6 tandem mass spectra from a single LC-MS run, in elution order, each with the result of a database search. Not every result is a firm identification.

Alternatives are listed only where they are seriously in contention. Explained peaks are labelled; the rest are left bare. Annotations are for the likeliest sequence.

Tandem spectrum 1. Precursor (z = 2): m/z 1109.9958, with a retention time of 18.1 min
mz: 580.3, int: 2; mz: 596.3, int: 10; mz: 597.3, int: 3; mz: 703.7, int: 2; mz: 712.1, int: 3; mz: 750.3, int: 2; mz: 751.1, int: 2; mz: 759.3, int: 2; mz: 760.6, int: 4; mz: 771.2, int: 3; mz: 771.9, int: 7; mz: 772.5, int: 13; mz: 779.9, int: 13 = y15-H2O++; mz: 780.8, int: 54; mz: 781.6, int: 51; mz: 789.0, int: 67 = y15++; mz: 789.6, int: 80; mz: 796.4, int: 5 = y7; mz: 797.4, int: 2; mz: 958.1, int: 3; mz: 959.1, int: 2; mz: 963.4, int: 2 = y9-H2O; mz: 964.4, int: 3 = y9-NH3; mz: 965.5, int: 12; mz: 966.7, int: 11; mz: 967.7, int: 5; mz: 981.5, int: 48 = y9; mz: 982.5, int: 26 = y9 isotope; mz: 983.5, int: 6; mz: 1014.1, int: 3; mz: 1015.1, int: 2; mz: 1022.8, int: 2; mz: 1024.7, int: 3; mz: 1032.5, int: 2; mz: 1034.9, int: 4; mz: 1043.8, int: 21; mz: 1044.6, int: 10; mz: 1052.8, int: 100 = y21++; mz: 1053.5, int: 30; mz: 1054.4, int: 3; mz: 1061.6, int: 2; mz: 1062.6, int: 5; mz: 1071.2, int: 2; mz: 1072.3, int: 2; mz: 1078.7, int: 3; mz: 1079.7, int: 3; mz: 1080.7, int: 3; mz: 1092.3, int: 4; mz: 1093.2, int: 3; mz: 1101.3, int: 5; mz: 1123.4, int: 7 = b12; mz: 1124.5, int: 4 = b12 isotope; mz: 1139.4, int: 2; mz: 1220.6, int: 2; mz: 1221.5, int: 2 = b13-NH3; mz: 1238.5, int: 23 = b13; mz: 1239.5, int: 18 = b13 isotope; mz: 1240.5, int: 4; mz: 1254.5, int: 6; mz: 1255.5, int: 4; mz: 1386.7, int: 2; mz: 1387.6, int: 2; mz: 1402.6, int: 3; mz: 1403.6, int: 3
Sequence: DGNPGSDGPP[+15.9949]GRDGQP[+15.9949]GHKGER
Reliability: very weak, 30%
Alternatives: DGNP[+15.9949]GSDGPPGRDGQP[+15.9949]GHKGER, very weak, 5%

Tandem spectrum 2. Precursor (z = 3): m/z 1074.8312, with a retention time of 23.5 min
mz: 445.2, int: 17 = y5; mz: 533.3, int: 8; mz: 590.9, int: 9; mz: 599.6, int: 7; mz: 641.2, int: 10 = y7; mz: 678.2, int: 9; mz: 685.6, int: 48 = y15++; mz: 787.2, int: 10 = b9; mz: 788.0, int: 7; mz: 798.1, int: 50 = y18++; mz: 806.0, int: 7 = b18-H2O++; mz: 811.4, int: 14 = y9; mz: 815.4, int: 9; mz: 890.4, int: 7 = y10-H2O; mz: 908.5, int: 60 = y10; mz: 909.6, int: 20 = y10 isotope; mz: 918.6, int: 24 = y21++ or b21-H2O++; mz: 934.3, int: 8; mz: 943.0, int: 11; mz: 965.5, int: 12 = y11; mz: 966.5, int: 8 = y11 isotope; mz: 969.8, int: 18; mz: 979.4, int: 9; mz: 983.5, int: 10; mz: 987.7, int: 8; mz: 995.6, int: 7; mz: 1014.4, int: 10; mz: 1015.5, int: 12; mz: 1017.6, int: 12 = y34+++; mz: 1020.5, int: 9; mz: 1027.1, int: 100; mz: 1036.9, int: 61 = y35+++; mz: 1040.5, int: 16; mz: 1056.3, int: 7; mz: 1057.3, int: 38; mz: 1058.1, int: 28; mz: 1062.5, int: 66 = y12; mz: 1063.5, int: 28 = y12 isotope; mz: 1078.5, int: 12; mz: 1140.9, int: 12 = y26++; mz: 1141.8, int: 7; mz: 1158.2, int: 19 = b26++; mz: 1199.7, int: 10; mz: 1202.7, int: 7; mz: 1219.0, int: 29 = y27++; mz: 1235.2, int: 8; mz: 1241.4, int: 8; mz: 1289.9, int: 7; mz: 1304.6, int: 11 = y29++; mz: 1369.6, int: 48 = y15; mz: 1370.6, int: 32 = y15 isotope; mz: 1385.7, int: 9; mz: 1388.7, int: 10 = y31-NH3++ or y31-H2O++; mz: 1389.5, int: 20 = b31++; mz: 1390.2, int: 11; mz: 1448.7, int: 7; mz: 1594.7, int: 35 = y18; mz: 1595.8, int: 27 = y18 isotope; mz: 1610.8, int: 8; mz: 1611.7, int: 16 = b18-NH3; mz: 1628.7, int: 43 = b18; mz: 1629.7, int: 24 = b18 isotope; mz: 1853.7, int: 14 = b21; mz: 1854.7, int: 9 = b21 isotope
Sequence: DGSP[+15.9949]GGKGDRGENGSP[+15.9949]GAPGAP[+15.9949]GHPGPP[+15.9949]GPVGPSGK
Reliability: very weak, 30%

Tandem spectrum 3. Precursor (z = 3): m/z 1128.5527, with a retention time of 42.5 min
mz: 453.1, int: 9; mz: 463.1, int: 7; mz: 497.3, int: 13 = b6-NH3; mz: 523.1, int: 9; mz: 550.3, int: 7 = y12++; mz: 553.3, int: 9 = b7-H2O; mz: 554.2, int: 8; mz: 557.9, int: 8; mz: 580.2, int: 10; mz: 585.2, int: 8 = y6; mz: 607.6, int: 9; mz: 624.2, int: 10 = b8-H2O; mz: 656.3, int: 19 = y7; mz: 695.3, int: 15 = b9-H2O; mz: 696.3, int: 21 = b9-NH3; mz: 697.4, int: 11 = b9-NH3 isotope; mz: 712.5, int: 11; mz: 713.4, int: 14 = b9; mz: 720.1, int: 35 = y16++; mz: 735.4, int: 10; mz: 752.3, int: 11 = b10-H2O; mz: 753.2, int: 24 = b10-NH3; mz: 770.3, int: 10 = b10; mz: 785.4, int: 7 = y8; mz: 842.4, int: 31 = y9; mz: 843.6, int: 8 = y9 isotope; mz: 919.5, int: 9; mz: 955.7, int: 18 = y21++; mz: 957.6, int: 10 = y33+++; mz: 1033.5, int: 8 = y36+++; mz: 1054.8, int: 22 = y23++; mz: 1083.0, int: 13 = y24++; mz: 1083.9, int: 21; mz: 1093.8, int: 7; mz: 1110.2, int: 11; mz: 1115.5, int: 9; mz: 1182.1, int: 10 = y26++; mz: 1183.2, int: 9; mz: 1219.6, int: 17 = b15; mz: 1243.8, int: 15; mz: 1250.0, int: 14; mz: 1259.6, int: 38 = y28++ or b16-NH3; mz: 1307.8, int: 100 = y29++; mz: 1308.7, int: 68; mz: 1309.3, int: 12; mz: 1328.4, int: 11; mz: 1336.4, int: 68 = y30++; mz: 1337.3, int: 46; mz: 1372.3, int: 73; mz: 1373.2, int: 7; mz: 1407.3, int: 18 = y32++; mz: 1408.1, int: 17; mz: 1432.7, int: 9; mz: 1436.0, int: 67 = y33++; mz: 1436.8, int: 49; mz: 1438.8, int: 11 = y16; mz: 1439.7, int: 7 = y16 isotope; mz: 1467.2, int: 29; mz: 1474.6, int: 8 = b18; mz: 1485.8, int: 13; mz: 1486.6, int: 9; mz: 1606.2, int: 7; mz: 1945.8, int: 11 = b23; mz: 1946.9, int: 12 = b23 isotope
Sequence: GNDGAVGAAGPPGPTGPTGPP[+15.9949]GFP[+15.9949]GAVGAKGEAGPQGAR
Reliability: very weak, 35%

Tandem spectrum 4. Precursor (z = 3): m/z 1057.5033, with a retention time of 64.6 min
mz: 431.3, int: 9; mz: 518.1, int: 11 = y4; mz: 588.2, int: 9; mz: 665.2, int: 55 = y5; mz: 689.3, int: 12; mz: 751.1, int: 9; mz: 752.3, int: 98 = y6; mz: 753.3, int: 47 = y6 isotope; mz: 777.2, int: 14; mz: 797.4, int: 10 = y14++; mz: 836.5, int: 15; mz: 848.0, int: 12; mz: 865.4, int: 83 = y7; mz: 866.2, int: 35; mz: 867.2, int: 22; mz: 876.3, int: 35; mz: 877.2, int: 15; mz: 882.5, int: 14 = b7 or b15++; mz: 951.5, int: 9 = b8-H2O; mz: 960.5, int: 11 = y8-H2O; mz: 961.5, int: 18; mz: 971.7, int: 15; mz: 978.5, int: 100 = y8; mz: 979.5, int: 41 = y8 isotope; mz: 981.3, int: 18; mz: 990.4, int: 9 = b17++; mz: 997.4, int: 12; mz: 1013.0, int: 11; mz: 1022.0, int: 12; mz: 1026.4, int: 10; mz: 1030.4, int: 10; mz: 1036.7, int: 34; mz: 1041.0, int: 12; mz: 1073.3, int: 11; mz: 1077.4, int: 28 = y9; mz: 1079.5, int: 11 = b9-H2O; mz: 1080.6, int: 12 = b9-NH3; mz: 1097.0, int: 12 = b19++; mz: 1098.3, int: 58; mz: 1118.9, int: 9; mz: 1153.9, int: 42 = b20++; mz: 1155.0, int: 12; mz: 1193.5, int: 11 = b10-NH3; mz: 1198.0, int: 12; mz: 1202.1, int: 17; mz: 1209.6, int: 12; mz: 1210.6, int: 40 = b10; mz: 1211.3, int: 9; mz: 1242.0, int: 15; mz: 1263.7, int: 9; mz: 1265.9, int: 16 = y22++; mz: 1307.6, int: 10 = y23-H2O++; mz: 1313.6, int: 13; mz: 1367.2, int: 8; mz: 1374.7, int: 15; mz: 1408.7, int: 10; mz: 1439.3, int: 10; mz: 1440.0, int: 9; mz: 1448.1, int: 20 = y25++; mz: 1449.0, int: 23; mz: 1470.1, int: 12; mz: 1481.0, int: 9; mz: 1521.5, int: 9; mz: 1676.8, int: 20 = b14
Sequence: YLFDTELSQIQ[+0.9840]THVSDTNVILSM[+15.9949]DNNR
Reliability: weak, 40%
Alternatives: YLFDTELSQ[+0.9840]IQTHVSDTNVILSM[+15.9949]DNNR, very weak, 30%; YLFDTELSQIQTHVSDTN[+0.9840]VILSM[+15.9949]DNNR, very weak, 20%

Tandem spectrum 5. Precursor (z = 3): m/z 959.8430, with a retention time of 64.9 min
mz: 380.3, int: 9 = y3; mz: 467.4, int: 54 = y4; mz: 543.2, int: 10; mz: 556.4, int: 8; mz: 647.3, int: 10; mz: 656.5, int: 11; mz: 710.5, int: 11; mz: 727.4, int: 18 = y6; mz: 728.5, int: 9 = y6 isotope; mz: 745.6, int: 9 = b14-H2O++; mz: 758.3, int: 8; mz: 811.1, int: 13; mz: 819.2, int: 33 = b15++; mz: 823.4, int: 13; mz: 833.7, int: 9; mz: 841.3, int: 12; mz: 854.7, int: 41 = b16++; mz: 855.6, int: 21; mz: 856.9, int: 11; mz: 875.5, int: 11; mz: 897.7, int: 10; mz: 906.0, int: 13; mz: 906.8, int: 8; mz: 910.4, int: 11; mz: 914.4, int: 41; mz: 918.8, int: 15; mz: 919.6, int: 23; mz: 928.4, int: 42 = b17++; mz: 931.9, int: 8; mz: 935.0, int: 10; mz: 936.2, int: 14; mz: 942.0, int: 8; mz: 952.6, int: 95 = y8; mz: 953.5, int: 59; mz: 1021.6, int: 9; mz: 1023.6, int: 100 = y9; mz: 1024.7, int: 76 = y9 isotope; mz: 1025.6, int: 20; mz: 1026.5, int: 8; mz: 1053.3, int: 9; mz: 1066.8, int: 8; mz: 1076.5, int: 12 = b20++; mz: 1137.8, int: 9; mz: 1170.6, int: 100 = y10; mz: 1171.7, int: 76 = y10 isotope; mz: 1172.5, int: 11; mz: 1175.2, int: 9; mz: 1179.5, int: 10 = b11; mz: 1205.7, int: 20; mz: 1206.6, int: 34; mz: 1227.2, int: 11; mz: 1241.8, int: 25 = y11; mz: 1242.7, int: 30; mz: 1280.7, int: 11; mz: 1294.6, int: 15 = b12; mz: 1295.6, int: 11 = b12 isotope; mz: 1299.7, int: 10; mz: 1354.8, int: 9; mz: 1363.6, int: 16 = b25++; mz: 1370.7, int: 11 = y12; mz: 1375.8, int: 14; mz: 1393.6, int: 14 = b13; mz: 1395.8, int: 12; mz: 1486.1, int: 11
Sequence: AGLSLK[+6.0201]DM[+15.9949]DLIDVNEAFAPQFLSVQK[+6.0201]
Reliability: very strong, 99%

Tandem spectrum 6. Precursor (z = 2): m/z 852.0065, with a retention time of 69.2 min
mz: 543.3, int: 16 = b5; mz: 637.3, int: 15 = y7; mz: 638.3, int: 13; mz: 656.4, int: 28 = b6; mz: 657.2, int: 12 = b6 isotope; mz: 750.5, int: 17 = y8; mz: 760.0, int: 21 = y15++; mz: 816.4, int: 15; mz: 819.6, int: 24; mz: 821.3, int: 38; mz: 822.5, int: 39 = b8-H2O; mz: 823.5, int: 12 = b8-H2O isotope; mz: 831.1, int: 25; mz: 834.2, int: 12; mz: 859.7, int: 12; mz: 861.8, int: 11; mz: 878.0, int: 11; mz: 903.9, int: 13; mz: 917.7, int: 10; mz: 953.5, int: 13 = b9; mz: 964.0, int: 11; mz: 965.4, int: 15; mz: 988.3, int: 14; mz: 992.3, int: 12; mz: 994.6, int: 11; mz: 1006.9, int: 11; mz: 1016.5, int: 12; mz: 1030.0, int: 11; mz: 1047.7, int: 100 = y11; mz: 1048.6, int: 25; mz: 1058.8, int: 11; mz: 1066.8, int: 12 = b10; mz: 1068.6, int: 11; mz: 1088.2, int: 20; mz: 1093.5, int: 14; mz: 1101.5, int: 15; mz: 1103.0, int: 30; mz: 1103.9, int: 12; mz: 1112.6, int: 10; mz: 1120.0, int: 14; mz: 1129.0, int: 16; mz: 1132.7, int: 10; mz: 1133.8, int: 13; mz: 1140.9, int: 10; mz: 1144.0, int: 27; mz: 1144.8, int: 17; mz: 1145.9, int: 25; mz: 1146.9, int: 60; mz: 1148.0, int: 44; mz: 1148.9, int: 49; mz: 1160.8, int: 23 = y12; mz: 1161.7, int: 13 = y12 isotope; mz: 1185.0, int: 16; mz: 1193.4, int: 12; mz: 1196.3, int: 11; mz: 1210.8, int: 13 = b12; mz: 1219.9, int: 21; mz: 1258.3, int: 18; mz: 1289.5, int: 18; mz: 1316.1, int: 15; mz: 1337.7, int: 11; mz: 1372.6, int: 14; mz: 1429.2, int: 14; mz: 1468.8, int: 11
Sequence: AITQELPSLLGSIGLGK[+6.0201]
Reliability: very strong, 99%

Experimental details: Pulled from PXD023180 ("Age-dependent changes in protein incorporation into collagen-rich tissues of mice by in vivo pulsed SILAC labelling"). Sample source (organism): Mus musculus. Digestion enzyme: trypsin. Fragmentation technique: CID. Fragment tolerance: 0.5 m/z.